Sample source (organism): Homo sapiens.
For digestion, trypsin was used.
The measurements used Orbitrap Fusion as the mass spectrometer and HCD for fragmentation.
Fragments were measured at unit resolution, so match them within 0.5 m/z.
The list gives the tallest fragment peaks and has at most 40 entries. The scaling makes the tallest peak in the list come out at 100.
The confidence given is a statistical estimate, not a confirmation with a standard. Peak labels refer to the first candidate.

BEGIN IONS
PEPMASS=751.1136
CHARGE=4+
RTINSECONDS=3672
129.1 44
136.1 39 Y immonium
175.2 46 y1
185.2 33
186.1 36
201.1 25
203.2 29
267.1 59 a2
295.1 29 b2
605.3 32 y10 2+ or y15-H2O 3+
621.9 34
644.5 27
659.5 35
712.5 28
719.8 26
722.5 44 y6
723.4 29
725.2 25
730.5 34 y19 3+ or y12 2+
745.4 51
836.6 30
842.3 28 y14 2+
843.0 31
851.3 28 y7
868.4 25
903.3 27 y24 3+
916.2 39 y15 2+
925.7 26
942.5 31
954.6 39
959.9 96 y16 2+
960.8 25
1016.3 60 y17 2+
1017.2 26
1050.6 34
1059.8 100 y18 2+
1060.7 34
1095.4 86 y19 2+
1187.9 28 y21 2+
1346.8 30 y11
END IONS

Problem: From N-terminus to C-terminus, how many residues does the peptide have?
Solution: Its length is 26 residues.

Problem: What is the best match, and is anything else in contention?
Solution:
  M[Oxidation]FFGEGQASLSFSHLHKDDEGLYTLR (0.99)